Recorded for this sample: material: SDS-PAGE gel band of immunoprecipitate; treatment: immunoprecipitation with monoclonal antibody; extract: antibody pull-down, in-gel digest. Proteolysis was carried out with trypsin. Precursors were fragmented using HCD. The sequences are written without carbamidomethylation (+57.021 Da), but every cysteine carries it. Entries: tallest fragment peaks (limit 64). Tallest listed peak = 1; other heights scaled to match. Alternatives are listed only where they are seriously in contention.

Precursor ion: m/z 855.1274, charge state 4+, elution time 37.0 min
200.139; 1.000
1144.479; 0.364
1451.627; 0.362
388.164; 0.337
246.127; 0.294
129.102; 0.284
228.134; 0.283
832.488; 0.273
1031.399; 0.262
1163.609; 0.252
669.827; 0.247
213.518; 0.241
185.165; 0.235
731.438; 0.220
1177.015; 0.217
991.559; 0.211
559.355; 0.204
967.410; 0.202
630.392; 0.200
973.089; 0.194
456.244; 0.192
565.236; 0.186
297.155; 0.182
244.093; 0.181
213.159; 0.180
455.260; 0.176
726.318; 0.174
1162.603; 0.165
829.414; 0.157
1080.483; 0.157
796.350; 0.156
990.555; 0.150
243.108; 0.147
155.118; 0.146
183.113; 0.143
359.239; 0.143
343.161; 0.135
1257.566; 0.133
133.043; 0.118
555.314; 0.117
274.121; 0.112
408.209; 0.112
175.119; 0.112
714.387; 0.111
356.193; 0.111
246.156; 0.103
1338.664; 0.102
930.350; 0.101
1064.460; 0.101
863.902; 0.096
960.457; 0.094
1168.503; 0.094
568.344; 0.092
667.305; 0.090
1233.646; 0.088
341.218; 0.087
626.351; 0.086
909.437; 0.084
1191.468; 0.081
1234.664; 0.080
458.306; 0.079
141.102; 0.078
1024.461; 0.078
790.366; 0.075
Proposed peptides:
#1 NICLPSEHNPGN(deam)QNDFKPTNDDIEMQSSSK: 0.40
#2 NICLPSEHNPGNQN(deam)DFKPTNDDIEMQSSSK: 0.35
#3 NICLPSEHNPGNQ(deam)NDFKPTNDDIEMQSSSK: 0.05
The peaks do not settle the modification site.
Neutral mass: 3416.480 Da
Marked peaks (best match):
129.102 → y1-18
133.043 → immonium C(cam)
200.139 → a2
228.134 → b2
388.164 → b3
408.209 → y4
565.236 → int(PSEHN)
667.305 → y6
726.318 → y13(2+)
790.366 → y14(2+)
796.350 → y7
863.902 → y15(2+)
909.437 → y8
973.089 → y26(3+)
1024.461 → y9
1168.503 → y21-17(2+)
1177.015 → y21(2+)
1451.627 → y13